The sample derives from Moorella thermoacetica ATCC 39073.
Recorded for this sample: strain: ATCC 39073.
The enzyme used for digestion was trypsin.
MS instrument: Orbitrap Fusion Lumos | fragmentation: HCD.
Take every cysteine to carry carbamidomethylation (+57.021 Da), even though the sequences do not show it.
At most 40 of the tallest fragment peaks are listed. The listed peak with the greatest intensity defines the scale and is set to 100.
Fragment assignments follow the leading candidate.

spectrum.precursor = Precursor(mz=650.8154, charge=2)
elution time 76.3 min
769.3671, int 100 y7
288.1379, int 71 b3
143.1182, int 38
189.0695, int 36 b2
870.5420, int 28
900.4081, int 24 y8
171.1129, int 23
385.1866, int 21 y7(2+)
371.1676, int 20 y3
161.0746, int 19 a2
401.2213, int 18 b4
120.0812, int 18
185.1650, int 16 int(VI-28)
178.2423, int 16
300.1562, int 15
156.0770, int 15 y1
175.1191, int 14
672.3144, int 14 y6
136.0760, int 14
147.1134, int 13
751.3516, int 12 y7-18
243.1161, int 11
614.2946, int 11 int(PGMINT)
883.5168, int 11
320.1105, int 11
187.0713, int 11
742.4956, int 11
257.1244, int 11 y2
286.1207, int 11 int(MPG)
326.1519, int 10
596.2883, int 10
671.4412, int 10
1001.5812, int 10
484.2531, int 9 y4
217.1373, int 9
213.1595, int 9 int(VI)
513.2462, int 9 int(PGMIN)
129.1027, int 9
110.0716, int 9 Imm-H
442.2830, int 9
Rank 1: GMVIMPGMINTH (near certain)
Formula: C55H93N15O15S3
Calculated mass: 1299.6138 Da
Mass error: +1.9 ppm
Cleavages seen: 9 of 11
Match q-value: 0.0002
Precursor neutral mass: 1299.616 Da
Order taken from the database: G1-M2, G7-M8